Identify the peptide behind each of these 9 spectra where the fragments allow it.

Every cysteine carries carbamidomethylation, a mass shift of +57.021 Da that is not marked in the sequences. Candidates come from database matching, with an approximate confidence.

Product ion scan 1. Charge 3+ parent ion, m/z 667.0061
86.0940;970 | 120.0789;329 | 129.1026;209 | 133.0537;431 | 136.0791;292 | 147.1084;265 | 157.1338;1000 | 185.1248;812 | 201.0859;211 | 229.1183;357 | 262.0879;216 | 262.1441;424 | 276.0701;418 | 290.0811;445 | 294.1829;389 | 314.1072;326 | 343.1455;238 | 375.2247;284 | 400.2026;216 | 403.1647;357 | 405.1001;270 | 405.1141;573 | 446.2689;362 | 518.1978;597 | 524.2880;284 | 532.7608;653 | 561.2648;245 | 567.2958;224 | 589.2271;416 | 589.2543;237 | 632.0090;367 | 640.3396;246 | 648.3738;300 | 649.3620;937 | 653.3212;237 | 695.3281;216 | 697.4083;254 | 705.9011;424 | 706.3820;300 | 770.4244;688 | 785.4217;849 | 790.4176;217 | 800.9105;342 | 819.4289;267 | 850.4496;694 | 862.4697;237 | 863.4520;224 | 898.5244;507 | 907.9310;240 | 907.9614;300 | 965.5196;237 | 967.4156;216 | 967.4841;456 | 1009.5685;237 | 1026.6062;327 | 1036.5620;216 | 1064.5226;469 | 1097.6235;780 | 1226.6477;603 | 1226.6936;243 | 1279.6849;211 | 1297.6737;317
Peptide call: ALDCELAEAQLHTTAIDK (90%)
Precursor mass error: +11.8 ppm; Neutral mass: 1997.996 Da
Labelled peaks: 262.1441 y2 +DK | 375.2247 y3 +I | 446.2689 y4 +A | 785.4217 y7 +HTT | 1226.6477 y11 | 1297.6737 y12 +A | 907.9310 y16^2 | 185.1248 b2 +AL | 589.2271 b5 +DCE | 129.1026 y1-18 | 1279.6849 y12-18 | 640.3396 y12-18^2 | 157.1338 a2 | 403.1647 internal CEL | 86.0940 imm. L/I

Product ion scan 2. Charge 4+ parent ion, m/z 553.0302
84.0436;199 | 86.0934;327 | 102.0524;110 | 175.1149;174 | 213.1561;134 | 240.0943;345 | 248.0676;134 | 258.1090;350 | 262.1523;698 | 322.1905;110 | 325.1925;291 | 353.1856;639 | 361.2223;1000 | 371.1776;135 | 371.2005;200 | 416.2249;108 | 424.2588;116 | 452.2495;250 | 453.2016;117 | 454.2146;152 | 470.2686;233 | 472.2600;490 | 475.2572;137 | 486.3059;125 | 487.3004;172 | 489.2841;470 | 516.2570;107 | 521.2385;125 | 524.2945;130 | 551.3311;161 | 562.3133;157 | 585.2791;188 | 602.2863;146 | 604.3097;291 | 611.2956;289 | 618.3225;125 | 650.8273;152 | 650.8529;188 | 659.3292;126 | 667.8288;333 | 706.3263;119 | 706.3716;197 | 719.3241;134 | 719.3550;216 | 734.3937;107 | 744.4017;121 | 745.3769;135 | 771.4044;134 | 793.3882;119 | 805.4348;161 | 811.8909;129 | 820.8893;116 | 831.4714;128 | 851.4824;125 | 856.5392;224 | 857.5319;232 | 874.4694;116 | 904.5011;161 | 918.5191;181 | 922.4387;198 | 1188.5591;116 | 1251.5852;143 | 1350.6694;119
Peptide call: EQIVVDLSHPGVSEDDQVSR (90%)
Precursor mass error: +11.7 ppm; Neutral mass: 2208.092 Da
Labelled peaks: 262.1523 y2 +SR | 361.2223 y3 +V | 489.2841 y4 +Q | 604.3097 y5 +D | 719.3241 y6 +D | 1188.5591 y11 | 820.8893 y15^2 | 258.1090 b2 +EQ | 371.2005 b3 +I | 470.2686 b4 +V | 472.2600 y4-17 | 811.8909 y15-18^2 | 240.0943 b2-18 | 353.1856 b3-18 | 452.2495 b4-18 | 551.3311 b5-18 | 84.0436 imm. E-18

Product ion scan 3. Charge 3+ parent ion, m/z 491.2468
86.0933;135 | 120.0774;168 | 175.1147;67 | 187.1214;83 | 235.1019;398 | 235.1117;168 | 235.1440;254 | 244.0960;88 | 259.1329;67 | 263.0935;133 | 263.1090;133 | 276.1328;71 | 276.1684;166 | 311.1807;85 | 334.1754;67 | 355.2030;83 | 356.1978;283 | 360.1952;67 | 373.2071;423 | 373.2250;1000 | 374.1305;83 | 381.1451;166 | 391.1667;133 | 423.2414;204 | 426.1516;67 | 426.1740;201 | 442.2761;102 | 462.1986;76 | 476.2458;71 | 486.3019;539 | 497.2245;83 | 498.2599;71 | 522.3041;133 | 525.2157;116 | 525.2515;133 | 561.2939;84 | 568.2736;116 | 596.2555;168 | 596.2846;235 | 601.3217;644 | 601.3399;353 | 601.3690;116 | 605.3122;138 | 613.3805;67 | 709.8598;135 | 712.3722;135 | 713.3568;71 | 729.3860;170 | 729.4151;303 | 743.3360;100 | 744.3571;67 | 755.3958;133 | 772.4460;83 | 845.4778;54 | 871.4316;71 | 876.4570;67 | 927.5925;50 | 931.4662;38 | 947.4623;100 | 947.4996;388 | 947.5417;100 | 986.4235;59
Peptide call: DFYVAFQDLPTR (99%)
Precursor mass error: +2.9 ppm; Neutral mass: 1470.719 Da
Labelled peaks: 276.1684 y2 +TR | 373.2250 y3 +P | 486.3019 y4 +L | 601.3217 y5 +D | 729.3860 y6 +Q | 876.4570 y7 +F | 947.4996 y8 +A | 605.3122 y10^2 +YV | 426.1740 b3 +DFY | 743.3360 b6 +VAF | 986.4235 b8 +QD | 355.2030 y3-18 | 356.1978 y3-17 | 235.1440 y4-17^2 | 712.3722 y6-17 | 235.1117 a2 | 276.1328 internal FQ | 334.1754 internal YVA | 462.1986 internal AFQD

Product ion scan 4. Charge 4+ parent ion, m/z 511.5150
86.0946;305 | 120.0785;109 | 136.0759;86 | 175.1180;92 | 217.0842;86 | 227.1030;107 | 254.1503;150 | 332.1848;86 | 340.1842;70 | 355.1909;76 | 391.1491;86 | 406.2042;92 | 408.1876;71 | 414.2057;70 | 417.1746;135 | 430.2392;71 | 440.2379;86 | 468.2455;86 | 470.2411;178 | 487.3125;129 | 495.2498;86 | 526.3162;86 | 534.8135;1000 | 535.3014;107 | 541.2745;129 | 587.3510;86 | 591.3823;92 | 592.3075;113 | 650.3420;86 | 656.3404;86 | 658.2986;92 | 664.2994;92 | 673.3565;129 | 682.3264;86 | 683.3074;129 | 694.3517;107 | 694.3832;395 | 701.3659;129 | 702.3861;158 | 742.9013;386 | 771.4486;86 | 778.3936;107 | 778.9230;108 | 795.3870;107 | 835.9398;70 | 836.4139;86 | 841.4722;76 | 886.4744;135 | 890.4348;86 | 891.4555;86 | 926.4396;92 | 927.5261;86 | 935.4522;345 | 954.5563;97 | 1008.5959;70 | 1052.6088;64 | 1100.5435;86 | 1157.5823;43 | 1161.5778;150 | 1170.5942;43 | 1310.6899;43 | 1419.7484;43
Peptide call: GTITDAPGFDPLRDAEVLR (90%)
Precursor mass error: -6.0 ppm; Neutral mass: 2042.031 Da
Labelled peaks: 175.1180 y1 +R | 587.3510 y5 | 702.3861 y6 +D | 534.8135 y9^2 +PLR | 694.3832 y12^2 +GFD | 742.9013 y13^2 +P | 835.9398 y15^2 +DA | 886.4744 y16^2 +T | 656.3404 b7 | 841.4722 y7-17 | 954.5563 y8-17 | 254.1503 b3-18 | 355.1909 b4-18 | 541.2745 b6-18 | 86.0946 imm. L/I | 120.0785 imm. F

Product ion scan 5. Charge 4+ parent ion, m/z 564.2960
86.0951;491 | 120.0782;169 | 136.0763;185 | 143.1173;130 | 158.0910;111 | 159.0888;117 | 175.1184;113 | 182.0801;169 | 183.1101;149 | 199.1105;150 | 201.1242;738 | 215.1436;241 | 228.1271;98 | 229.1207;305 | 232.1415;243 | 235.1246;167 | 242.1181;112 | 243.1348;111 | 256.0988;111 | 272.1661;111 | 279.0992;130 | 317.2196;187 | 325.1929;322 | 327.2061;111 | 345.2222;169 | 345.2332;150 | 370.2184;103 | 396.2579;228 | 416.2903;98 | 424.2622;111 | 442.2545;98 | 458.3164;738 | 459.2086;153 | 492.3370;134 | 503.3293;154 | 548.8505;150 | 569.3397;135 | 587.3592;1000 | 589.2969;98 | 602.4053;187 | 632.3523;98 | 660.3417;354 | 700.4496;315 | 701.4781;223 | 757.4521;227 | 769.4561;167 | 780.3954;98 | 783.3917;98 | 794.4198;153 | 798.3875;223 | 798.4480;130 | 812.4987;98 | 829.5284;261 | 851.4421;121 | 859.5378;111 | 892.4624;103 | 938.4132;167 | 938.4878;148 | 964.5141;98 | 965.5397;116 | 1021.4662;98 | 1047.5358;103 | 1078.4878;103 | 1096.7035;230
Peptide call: DLETPPHWAAYDTGLELLGR (90%)
Precursor mass error: +21.4 ppm; Neutral mass: 2253.155 Da
Labelled peaks: 175.1184 y1 +R | 232.1415 y2 +G | 345.2222 y3 +L | 458.3164 y4 +L | 587.3592 y5 +E | 757.4521 y7 +GL | 229.1207 b2 +DL | 459.2086 b4 +ET | 158.0910 y1-17 | 569.3397 y5-18 | 201.1242 a2 | 86.0951 imm. L/I | 136.0763 imm. Y | 159.0888 imm. W

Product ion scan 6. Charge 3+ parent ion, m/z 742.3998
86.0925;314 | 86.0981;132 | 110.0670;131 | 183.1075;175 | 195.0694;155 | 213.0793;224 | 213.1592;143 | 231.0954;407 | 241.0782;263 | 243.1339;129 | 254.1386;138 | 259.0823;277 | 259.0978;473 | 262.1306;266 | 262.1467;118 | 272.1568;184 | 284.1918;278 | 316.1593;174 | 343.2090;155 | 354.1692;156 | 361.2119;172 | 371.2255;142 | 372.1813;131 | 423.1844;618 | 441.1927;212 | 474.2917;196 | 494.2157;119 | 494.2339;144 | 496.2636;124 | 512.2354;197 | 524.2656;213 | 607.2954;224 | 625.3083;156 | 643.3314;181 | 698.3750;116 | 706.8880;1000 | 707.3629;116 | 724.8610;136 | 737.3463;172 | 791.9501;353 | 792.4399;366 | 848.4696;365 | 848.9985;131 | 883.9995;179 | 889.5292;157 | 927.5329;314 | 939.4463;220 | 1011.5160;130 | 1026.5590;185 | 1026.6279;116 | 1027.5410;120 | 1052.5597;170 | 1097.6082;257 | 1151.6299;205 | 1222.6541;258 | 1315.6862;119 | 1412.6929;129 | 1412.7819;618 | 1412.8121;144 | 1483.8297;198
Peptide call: EELSALVAPAFAHTSQVLVDK (99%)
Precursor mass error: +1.6 ppm; Neutral mass: 2224.178 Da
Labelled peaks: 361.2119 y3 +VDK | 474.2917 y4 +L | 1026.5590 y9 | 1097.6082 y10 +A | 1315.6862 y12 +AF | 706.8880 y13^2 +P | 848.4696 y16^2 +LVA | 883.9995 y17^2 +A | 372.1813 b3 +EEL | 643.3314 b6 +SAL | 698.3750 y13-17^2 | 241.0782 b2-18 | 354.1692 b3-18 | 441.1927 b4-18 | 512.2354 b5-18 | 625.3083 b6-18 | 231.0954 a2 | 524.2656 internal PAFAH | 86.0981 imm. L/I

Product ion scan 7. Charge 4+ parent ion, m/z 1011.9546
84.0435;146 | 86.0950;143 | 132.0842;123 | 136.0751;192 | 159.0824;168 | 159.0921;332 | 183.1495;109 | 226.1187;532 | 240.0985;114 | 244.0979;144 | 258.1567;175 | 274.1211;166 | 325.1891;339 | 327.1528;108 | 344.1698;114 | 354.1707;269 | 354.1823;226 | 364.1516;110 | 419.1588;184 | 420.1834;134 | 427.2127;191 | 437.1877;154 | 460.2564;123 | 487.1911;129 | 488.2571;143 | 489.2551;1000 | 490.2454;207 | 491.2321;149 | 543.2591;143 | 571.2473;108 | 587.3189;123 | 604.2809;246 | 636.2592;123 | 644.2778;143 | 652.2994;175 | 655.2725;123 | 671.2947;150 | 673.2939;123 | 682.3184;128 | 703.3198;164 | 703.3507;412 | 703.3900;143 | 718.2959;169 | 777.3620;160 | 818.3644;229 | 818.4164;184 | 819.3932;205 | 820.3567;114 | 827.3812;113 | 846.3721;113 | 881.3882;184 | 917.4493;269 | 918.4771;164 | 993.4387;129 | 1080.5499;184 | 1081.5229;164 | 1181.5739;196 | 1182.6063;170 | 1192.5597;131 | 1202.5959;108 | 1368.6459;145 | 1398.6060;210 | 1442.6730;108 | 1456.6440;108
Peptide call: YSWVSEEPLNYVGWQDGEPQQPGGCTYVDVDGAWR (90%)
Precursor mass error: +4.8 ppm; Neutral mass: 4043.789 Da
Labelled peaks: 489.2551 y4 | 604.2809 y5 +D | 703.3507 y6 +V | 917.4493 y8 +VD | 671.2947 y11^2 +CTY | 1398.6060 y12 +G | 344.1698 y2-17 | 487.1911 internal GWQD | 587.3189 internal PLNYV | 84.0435 imm. E-18 | 86.0950 imm. L/I | 136.0751 imm. Y | 159.0921 imm. W

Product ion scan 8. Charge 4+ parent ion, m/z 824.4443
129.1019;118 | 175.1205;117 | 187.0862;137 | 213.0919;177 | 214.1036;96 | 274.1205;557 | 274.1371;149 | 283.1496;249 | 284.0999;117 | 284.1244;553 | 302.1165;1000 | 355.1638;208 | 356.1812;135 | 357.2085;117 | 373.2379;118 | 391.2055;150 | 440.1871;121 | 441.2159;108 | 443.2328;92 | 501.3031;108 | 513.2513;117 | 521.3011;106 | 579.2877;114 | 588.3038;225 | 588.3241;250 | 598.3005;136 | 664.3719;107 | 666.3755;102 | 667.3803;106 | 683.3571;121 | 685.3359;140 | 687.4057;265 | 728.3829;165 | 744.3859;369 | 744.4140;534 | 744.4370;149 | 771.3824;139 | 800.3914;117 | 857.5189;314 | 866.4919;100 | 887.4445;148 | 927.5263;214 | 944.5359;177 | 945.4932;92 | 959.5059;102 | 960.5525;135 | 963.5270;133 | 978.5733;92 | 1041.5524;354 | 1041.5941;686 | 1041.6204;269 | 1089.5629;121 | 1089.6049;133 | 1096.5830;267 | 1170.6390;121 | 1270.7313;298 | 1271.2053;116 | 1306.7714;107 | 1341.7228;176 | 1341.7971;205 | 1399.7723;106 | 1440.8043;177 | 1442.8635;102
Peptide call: DWVPDAAGTSLYVRPVLIGNEPSLGVSQPTR (60%)
Neutral mass: 3293.748 Da
Labelled peaks: 175.1205 y1 +R | 588.3038 y5 | 744.3859 y7 +GV | 1041.5524 y10 +PSL | 960.5525 y18^2 | 1341.7228 y26^2 | 302.1165 b2 +DW | 284.0999 b2-18 | 274.1205 a2 | 284.1244 internal PDA | 357.2085 internal SLGV

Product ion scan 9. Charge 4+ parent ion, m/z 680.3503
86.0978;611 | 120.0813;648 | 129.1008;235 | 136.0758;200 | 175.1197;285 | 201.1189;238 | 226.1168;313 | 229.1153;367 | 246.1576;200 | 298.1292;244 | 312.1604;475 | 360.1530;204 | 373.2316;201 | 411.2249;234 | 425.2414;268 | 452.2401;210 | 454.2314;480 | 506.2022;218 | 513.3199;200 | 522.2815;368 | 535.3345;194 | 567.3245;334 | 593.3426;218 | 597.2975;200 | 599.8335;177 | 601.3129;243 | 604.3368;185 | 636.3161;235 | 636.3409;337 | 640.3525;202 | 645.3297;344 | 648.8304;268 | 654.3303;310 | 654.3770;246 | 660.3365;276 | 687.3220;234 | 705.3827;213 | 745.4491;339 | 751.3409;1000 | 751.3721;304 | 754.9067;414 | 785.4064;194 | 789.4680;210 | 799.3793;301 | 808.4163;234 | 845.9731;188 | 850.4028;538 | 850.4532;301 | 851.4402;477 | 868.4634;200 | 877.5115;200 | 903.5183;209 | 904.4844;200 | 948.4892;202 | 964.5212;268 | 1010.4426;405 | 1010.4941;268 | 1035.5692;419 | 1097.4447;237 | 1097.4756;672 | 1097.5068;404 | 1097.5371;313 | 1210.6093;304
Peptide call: ISNGGLEEGKPVDLVLSCVDNFEAR (90%)
Precursor mass error: +14.3 ppm; Neutral mass: 2717.372 Da
Labelled peaks: 175.1197 y1 +R | 246.1576 y2 +A | 636.3161 y5 +NFE | 751.3409 y6 +D | 850.4028 y7 +V | 1010.4426 y8 +C | 1097.4756 y9 +S | 648.8304 b13^2 | 754.9067 b15^2 +LV | 425.2414 internal PVDL | 86.0978 imm. L/I | 120.0813 imm. F

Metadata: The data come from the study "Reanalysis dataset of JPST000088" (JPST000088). The origin of the sample is Homo sapiens. The digesting enzyme was trypsin. Instrument for these spectra: TripleTOF 5600.